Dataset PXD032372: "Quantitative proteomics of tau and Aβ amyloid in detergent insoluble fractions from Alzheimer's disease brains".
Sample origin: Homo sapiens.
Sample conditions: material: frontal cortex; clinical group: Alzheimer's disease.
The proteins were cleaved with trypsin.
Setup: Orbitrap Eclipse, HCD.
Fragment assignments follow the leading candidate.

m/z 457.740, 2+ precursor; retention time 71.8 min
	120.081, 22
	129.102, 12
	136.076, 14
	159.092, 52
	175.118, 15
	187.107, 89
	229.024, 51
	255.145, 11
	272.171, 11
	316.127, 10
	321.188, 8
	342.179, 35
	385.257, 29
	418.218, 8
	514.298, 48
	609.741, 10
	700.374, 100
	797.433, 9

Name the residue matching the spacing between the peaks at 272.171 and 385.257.
Here the gap is 113.086, a match for leucine or isoleucine (L/I) with its residue mass of 113.084.

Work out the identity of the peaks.
175.118	y1
272.171	y2
385.257	y3
514.298	y4
700.374	y5
255.145	y2-NH3
342.179	y5-NH3^2
187.107	a2
316.127	WE internal
159.092	imm. W

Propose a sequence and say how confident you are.
DVWEIPR
Reliability: confident
Other candidates: none found

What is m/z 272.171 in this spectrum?
m/z 272.171 is identified as y2, representing the last 2 residues (PR), charge 1+.

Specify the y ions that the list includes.
y1, y2, y3, y4 and y5.